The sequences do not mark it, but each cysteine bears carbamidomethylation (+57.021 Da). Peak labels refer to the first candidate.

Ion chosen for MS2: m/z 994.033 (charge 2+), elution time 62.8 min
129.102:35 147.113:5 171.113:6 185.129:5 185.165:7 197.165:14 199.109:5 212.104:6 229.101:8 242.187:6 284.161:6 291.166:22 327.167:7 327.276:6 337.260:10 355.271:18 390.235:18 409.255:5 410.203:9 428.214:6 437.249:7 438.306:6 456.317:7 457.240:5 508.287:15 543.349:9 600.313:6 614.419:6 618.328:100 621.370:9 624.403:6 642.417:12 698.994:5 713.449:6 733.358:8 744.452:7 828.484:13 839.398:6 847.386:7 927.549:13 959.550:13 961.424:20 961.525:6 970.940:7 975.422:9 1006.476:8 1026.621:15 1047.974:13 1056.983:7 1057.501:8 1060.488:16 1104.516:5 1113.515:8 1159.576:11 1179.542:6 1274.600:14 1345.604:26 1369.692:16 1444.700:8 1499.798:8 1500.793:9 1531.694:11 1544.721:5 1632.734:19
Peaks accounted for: y1 = 147.113; y3 = 291.166; y4 = 390.235; y6 = 618.328; y7 = 733.358; y8 = 847.386; y9 = 961.424; y11 = 1159.576; y12 = 1274.600; y14 = 1444.700; b2 = 242.187; b3 = 355.271; b4 = 456.317; b5 = 543.349; b6 = 642.417; b7 = 713.449; b8 = 828.484; b9 = 927.549; b10 = 1026.621; y1-H2O = 129.102; y6-H2O = 600.313; b3-H2O = 337.260; b4-H2O = 438.306; b6-H2O = 624.403; a3 = 327.276; a6 = 614.419; internal VA = 171.113; internal PM = 229.101; internal DVVN = 428.214
ID: KLITSVADVVNNDPMVGSK
Certainty: firm
Runners-up: -
PTMs: none; Chemical formula: C85H147N23O29S; Calculated monoisotopic mass: 1986.0456 Da; Explained intensity: 56%; From protein: Glycogen phosphorylase, liver form (PYGL, P06737); Protein positions: 622-640; Precursor neutral mass: 1986.051 Da; Order not fixed by the main ion series: K1-L2, P14-M15, G17-S18

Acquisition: Sample organism: Homo sapiens. Sample conditions: clinical group: histologically normal; time: fetal; material: liver; extract: basic reversed-phase peptide fractionation; method: basic reversed-phase fractionation, LTQ Orbitrap Elite; fraction: 30. Note that fragmentation was by HCD.